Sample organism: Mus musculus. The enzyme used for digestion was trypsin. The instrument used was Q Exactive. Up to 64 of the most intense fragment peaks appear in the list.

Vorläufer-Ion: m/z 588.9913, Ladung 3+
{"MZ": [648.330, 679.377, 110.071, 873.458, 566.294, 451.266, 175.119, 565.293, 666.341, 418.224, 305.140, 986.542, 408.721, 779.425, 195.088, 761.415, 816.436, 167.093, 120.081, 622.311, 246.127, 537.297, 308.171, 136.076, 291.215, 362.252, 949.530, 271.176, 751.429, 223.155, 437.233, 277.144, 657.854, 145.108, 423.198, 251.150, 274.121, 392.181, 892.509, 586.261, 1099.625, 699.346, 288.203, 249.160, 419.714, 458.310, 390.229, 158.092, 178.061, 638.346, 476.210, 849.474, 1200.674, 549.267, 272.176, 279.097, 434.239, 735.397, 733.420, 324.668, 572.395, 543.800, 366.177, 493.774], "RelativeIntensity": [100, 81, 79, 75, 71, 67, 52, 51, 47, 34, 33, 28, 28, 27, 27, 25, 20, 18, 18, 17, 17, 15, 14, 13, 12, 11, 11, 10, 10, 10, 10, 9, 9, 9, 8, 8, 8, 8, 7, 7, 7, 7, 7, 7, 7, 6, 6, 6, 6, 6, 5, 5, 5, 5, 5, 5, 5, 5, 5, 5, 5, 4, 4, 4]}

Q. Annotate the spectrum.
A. 175.119 y1; 288.203 y2; 451.266 y3; 566.294 y4; 679.377 y5; 816.436 y6; 408.721 y6++; 873.458 y7; 437.233 y7++; 986.542 y8; 493.774 y8++; 1099.625 y9; 1200.674 y10; 305.140 b1; 418.224 b2; 565.293 b3; 666.341 b4; 779.425 b5; 892.509 b6; 949.530 b7; 543.800 b8++; 657.854 b10++; 158.092 y1-NH3; 271.176 y2-NH3; 434.239 y3-NH3; 549.267 y4-NH3; 648.330 b4-H2O; 761.415 b5-H2O; 277.144 a1; 390.229 a2; 537.297 a3; 638.346 a4; 751.429 a5; 167.093 int(GH-CO); 195.088 int(GH); 223.155 int(HL-CO); 251.150 int(HL); 279.097 int(DY); 308.171 int(LGH); 366.177 int(HLD); 392.181 int(LDY); 423.198 int(GHLD); 110.071 H immonium; 120.081 F immonium; 136.076 Y immonium; 145.108 cleaved tag

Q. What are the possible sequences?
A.
1) (itraq4)-C(cam)LFTLLGHLDYIR: 99%

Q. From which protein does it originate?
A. Coatomer subunit alpha (Copa, Q8CIE6), residues 85 to 97.